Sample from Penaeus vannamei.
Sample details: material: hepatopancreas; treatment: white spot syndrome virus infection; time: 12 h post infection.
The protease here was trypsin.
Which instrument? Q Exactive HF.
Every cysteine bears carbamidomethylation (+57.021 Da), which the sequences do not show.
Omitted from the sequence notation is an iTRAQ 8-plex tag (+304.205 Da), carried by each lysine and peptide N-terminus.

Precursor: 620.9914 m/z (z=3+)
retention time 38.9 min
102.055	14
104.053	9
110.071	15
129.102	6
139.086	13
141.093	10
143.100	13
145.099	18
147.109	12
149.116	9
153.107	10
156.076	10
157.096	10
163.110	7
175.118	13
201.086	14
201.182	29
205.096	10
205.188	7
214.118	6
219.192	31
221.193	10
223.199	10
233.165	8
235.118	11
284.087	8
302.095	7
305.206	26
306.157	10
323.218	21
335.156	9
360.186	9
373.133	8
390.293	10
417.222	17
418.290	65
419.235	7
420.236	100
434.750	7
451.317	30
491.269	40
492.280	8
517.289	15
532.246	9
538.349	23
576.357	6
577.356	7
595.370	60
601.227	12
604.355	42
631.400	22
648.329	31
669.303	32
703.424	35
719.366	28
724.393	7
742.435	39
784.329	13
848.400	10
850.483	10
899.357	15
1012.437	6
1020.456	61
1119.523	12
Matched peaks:
- 451.317: y1
- 538.349: y2
- 595.370: y3
- 742.435: y4
- 420.236: b1
- 517.289: b2
- 648.329: b3
- 719.366: b4
- 848.400: b5
- 1020.456: b7
- 1119.523: b8
- 577.356: y3-H2O
- 284.087: int EGD-H2O
- 302.095: int EGD
- 373.133: int AEGD
- 601.227: int PMAEGD
- 102.055: Imm-E
- 104.053: Imm-M
Sequences that fit:
1. DPMAEGDVFGSK | 0.99
Calculated monoisotopic mass: 1859.9549 Da | Mass error: -1.3 ppm | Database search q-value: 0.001 | Source protein: L-type lectin (C7M84_022924, A0A2D1UKD6) | Position in protein: 117-128 | Taxon: Penaeus vannamei | Stretches of unproven order: G6-D7